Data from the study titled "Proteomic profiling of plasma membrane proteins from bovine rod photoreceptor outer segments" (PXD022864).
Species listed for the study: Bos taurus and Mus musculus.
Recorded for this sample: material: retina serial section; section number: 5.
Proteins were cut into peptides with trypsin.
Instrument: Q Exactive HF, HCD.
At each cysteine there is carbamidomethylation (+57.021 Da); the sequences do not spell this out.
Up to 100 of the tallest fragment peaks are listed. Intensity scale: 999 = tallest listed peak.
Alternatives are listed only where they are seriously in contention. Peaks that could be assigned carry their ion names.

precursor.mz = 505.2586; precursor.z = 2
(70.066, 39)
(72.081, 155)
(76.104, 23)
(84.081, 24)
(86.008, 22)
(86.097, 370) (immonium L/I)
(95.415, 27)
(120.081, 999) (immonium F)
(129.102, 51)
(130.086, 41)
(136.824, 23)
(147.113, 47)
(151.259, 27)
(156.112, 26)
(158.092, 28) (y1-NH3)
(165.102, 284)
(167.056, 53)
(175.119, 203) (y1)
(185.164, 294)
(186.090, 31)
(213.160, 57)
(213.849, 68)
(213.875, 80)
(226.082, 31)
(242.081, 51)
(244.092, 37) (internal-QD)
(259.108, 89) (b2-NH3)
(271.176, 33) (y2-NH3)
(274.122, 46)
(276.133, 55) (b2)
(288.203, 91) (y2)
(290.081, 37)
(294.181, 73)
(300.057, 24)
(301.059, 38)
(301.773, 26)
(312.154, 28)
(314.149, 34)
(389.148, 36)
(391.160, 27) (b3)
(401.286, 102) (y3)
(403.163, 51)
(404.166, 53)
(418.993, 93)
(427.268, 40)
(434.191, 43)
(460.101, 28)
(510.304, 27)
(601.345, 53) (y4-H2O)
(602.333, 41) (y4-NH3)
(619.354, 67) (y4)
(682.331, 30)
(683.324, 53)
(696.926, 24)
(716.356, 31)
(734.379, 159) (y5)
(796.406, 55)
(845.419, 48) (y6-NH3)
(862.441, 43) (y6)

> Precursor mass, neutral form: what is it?
That works out to 1008.503 Da: (m/z − 1.00728) × 2.

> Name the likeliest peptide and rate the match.
FQDW[+31.9898]LLR, strong

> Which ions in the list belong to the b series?
b2 and b3.

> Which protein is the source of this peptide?
Small integral membrane protein 40, pseudogene (Smim40-ps, A0A2I3BR68, Mus musculus), residues 65 to 71 (shared; other genes: 1).

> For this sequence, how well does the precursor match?
The theoretical value, m/z 505.2587, yields a relative error of -0.2 ppm.

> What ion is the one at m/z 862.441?
The peak at m/z 862.441 comes from y6, that is, the last 6 residues (QDWLLR), charge 1+.